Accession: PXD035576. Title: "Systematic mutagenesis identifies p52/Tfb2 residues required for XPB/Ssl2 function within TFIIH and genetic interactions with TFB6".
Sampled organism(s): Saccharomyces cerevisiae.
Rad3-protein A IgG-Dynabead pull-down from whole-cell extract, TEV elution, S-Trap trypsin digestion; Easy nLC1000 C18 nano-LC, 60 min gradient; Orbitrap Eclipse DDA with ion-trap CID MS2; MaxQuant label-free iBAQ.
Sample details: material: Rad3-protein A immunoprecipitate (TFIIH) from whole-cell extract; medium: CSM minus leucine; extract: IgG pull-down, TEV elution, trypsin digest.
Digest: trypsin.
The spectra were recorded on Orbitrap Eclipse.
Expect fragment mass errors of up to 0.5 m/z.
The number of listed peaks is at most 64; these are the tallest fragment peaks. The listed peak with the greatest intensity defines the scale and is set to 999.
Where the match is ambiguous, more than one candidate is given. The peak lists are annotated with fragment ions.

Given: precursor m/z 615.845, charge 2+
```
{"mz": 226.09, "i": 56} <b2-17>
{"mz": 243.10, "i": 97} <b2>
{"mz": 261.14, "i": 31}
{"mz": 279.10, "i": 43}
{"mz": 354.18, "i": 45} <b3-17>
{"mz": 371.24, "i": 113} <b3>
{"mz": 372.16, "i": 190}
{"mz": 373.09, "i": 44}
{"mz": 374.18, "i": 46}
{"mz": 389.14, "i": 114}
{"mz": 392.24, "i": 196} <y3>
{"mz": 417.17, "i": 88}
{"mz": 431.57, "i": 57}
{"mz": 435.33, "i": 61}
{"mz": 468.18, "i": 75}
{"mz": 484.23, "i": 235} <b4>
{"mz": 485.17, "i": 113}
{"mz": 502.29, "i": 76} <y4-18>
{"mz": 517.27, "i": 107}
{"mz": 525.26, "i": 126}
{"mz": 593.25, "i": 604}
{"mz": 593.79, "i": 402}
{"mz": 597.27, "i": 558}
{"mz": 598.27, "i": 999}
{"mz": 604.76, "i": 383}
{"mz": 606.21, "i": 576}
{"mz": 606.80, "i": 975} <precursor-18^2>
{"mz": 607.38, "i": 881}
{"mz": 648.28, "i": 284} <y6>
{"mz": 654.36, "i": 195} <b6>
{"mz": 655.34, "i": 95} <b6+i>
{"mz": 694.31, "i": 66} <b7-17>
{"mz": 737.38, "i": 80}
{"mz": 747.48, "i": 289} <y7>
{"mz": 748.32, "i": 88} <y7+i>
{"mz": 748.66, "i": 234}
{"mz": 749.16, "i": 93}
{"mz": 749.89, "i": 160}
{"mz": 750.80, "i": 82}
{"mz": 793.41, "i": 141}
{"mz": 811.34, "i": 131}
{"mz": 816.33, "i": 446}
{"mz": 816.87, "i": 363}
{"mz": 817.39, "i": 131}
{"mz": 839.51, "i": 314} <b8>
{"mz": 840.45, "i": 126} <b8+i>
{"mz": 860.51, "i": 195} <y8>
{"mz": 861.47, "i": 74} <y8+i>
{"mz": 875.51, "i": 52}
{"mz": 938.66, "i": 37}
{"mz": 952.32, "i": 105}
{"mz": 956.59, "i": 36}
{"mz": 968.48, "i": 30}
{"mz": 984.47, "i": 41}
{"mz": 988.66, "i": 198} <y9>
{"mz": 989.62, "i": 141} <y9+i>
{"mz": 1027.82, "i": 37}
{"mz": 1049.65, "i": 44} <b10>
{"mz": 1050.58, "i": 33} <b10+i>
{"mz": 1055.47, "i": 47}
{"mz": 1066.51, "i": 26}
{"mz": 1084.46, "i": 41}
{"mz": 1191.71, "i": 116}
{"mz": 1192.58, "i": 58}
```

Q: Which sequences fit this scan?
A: NQQIVAGKPLY [near certain]

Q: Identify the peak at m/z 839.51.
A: Peak m/z 839.51 -> b8: the first 8 residues (NQQIVAGK), charge 1+.

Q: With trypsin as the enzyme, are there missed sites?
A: No.